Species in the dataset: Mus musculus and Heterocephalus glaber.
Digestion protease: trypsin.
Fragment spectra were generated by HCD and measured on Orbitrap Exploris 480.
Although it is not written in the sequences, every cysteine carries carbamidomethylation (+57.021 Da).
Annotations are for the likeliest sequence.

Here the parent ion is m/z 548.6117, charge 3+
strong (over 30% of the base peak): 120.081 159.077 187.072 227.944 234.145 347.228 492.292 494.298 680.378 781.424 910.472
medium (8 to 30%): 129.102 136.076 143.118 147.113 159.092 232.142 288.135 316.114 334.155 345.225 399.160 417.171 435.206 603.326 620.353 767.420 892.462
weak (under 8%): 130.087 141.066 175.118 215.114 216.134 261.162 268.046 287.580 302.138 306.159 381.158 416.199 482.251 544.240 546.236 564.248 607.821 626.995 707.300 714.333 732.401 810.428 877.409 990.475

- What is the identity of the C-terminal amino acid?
  Arginine [R].

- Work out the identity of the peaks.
  120.081 Imm-F, 492.292 y4, 620.353 y5, 767.420 y6, 136.076 Imm-Y, 345.225 y3, 603.326 y5-17, 143.118 a2, 232.142 y2, 877.409 b8, 714.333 b7, 175.118 y1, 215.114 y2-17

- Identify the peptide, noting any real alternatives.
  - GIKDQDGYFQFLGR	near certain, 99%

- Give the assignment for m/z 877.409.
  m/z 877.409 is labelled b8, which refers to the first 8 residues (GIKDQDGY), charge 1+.

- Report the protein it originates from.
  medium-chain acyl-CoA ligase (ACSM2A, A0A0P6J0N2, Heterocephalus glaber), residues 449 to 462.

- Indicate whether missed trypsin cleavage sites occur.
  Yes: after K3 (1 in all).

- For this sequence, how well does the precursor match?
  The expected m/z is 548.6107, making the error +1.8 ppm.